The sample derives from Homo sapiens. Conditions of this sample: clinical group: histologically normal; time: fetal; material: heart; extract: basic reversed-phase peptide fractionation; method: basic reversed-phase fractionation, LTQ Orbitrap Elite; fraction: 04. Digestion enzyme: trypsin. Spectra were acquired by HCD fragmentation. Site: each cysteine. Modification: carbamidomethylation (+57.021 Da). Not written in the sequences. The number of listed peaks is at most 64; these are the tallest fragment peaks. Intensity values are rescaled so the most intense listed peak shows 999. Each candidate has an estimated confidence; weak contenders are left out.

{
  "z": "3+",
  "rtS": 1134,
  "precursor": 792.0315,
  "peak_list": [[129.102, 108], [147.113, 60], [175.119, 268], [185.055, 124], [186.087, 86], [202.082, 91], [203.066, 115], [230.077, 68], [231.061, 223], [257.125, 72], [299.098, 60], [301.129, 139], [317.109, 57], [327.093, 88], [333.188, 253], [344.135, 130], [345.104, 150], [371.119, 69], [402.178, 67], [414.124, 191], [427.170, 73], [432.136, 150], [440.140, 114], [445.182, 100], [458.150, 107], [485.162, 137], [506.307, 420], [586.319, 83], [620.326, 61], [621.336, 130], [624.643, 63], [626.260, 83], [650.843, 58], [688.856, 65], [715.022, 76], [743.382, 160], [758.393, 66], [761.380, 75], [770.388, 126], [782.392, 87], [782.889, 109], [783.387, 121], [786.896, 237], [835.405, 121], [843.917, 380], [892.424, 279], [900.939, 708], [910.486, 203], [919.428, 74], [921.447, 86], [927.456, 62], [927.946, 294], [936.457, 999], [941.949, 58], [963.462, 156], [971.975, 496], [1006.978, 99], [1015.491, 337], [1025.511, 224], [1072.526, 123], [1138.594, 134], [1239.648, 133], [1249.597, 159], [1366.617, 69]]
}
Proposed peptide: DDNSAANNSANEKERHDAIFR 99%
Chemical formula: C95H148N34O38
Calculated monoisotopic mass: 2373.0694 Da
Explained intensity: 66%
Cleavages seen: 14 of 20
From protein: Eukaryotic translation initiation factor 4 gamma 2 (EIF4G2, P78344)
Residues: 59-79
Species: Homo sapiens
Fragment annotation:
y1	175.119
internal AN	186.087
internal NS	202.082
a2	203.066
internal DN	230.077
b2	231.061
internal AAN	257.125
a3	317.109
b3-H2O	327.093
b3	345.104
b4-H2O	414.124
b4	432.136
b5-H2O	485.162
y4	506.307
y9++	586.319
y5	621.336
y10++	650.843
y12++	743.382
y6	758.393
y13++	786.896
y14-NH3++	835.405
y14++	843.917
y15-NH3++	892.424
y15++	900.939
y16-H2O++	927.456
y16-NH3++	927.946
y16++	936.457
y17-NH3++	963.462
y17++	971.975
y18-NH3++	1006.978
y18++	1015.491